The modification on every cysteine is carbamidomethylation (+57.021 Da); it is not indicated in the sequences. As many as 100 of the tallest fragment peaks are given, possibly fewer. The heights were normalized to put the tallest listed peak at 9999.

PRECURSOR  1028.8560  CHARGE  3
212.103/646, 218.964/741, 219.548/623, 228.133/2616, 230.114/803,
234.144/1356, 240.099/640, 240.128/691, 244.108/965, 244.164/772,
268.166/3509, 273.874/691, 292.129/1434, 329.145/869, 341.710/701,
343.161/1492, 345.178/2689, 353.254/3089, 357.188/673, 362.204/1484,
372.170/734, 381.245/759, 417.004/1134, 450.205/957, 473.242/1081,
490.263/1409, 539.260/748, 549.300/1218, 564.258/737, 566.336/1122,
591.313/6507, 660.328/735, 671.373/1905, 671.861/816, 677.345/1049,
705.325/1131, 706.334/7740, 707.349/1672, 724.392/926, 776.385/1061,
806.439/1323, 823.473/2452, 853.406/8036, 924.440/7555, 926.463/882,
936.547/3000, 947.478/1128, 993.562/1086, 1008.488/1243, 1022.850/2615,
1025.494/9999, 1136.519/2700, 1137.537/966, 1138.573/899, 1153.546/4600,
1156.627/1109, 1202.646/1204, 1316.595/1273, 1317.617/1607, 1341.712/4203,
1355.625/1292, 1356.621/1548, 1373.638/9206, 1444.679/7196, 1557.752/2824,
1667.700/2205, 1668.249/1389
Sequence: GPLINASAVLGYQGWLAGYQTAFDTQQSK
Match confidence: 0.99
Molecular formula: C140H210N36O43
Protein's organism: Drosophila melanogaster
Precursor neutral mass: 3083.546 Da
Peak labels: 234.144 is y2 | 362.204 is y3 | 490.263 is y4 | 591.313 is y5 | 706.334 is y6 | 853.406 is y7 | 924.440 is y8 | 1025.494 is y9 | 1153.546 is y10 | 1316.595 is y11 | 1373.638 is y12 | 1444.679 is y13 | 1557.752 is y14 | 268.166 is b3 | 381.245 is b4 | 566.336 is b6 | 724.392 is b8 | 823.473 is b9 | 936.547 is b10 | 993.562 is b11 | 1156.627 is b12 | 1341.712 is b14 | 345.178 is y3-NH3 | 473.242 is y4-NH3 | 1136.519 is y10-NH3 | 1355.625 is y12-H2O | 1356.621 is y12-NH3 | 549.300 is b6-NH3 | 806.439 is b9-NH3 | 353.254 is a4 | 1022.850 is prec-H2O+++ | 212.103 is int(QT-H2O) | 228.133 is int(IN) | 230.114 is int(QT) | 244.108 is int(GW) | 292.129 is int(YQ)

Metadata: The biological material was derived from Drosophila melanogaster. Experimental condition: material: flight muscle. Proteolytic enzyme: trypsin. Instrument and fragmentation method: Q Exactive HF, HCD.